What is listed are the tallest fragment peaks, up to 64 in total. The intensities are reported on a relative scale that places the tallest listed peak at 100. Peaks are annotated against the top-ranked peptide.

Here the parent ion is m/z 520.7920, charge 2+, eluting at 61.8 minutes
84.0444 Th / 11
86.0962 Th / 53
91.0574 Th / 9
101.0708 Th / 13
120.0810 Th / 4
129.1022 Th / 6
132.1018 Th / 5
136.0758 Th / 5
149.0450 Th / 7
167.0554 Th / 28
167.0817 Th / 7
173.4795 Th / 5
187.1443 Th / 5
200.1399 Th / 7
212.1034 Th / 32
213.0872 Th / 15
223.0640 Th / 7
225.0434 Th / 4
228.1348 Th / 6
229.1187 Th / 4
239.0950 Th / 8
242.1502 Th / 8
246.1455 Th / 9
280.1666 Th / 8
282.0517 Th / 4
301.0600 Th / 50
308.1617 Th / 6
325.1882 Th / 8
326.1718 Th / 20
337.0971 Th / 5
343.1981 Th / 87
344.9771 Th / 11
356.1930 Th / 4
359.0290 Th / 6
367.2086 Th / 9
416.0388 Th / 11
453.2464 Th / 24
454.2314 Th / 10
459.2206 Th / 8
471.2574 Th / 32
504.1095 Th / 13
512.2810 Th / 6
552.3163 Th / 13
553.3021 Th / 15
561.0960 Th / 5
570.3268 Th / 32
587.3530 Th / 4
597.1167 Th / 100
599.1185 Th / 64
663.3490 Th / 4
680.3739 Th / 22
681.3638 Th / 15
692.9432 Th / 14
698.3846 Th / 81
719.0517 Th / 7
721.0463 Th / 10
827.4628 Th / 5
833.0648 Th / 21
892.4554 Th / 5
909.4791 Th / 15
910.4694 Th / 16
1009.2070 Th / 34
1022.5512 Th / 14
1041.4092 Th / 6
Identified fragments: 132.1018 (y1 +L), 246.1455 (y2 +N), 343.1981 (b3 +QTI), 471.2574 (b4 +Q), 570.3268 (b5 +V), 698.3846 (b6 +Q), 909.4791 (b8 +PN), 228.1348 (y2-H2O), 229.1187 (y2-NH3), 212.1034 (b2-H2O), 213.0872 (b2-NH3), 325.1882 (b3-H2O), 326.1718 (b3-NH3), 453.2464 (b4-H2O), 454.2314 (b4-NH3), 552.3163 (b5-H2O), 553.3021 (b5-NH3), 680.3739 (b6-H2O), 681.3638 (b6-NH3), 892.4554 (b8-NH3), 101.0708 (a1), 512.2810 (prec-NH3^2), 242.1502 (int. IQ), 356.1930 (int. QVQ), 84.0444 (Imm-Q-NH3), 86.0962 (Imm-L/I)
Ranking: {"QTIQVQPNL": 0.99}
Mods: none | Chemical formula: C45H77N13O15 | Matched intensity: 50% | Bond coverage: 6 of 8 | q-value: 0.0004 | Stretches of unproven order: Q1-I3

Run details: Organism: Homo sapiens. Take into account that no protease digestion was applied to these peptides. Acquisition was done on Orbitrap Fusion.